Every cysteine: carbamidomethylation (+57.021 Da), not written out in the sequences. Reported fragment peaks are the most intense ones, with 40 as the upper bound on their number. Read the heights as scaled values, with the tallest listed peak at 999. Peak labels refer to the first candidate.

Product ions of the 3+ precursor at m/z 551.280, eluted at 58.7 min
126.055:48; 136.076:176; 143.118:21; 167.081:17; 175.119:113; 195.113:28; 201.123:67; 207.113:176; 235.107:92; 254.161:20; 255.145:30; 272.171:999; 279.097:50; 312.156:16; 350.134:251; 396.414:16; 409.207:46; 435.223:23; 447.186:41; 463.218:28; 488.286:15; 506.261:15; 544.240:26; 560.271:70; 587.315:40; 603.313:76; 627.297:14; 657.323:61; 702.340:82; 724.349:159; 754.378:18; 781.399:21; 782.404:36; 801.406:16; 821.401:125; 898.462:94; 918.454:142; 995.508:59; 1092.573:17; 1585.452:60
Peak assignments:
imm. Y: 136.076
y1: 175.119
internal PP: 195.113
internal IS: 201.123
a2: 207.113
b2: 235.107
y2-H2O: 254.161
y2-NH3: 255.145
y2: 272.171
internal YD: 279.097
internal PVD: 312.156
b3: 350.134
internal PPVD: 409.207
a4: 435.223
b4: 463.218
internal PPPPV: 488.286
internal PPPVD: 506.261
b5: 560.271
y5: 587.315
internal PPPPVD: 603.313
internal PVDISD: 627.297
b6: 657.323
y6: 702.340
b7: 754.378
y7: 801.406
y8: 898.462
y9: 995.508
y10: 1092.573
Plausible peptides:
1) AYDIPPPPVDISDPR (prob. 99%)
Explained intensity: 79%

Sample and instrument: Species of origin: Schistosoma mansoni. Conditions of this sample: material: esophageal fragment of adult worm; time: adult, 45 days after mouse infection. The protease here was trypsin. Tandem mass spectra were obtained on Q Exactive HF.